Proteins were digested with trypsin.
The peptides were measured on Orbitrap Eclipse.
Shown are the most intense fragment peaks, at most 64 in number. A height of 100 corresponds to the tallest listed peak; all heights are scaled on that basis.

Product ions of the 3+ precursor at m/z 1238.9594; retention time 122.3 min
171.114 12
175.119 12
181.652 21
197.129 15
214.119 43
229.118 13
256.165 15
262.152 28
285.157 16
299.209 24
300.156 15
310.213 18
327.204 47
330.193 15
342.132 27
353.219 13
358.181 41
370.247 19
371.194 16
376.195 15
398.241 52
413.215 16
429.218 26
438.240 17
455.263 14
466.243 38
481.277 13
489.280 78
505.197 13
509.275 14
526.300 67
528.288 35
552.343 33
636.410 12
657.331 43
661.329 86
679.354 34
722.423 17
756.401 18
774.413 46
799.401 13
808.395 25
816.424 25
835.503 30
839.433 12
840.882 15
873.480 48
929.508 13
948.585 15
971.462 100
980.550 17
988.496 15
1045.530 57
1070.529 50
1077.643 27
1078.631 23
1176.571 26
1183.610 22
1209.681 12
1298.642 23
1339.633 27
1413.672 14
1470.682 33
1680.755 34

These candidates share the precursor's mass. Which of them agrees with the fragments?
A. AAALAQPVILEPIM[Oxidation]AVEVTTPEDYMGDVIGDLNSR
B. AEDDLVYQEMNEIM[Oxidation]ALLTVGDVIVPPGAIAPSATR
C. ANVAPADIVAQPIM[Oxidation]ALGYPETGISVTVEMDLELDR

A

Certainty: high
Identified fragments: 175.119 [y1] | 197.129 [PV internal] | 214.119 [b3] | 229.118 [VE internal] | 256.165 [AAL internal] | 262.152 [y2] | 299.209 [a4] | 310.213 [PVI internal] | 327.204 [b4] | 342.132 [PED internal] | 358.181 [y3-H2O] | 370.247 [a5] | 376.195 [y3] | 398.241 [b5] | 429.218 [PIM[Oxidation]A internal] | 489.280 [y4] | 505.197 [PEDY internal] | 509.275 [b6-NH3] | 526.300 [b6] | 528.288 [PIM[Oxidation]AV internal] | 552.343 [PVILE internal] | 657.331 [PIM[Oxidation]AVE internal] | 661.329 [y6] | 722.423 [b8] | 756.401 [y7-H2O] | 774.413 [y7] | 835.503 [b9] | 840.882 [y15++] | 873.480 [y8] | 948.585 [b10] | 1045.530 [y10] | 1176.571 [y11] | 1339.633 [y12] | 1680.755 [y15]
Further peaks fit a co-eluting peptide: AVEAFLNALQNEDFDTVDAALGDDLVYENVGFSR [z=3] - 171.114 [b2] | 300.156 [b3] | 371.194 [b4] | 466.243 [y4] | 679.354 [y6] | 808.395 [y7] | 816.424 [b8] | 929.508 [b9] | 971.462 [y8] | 1070.529 [y9] | 1183.610 [y10] | 1298.642 [y11] | 1413.672 [y12] | 1470.682 [y13]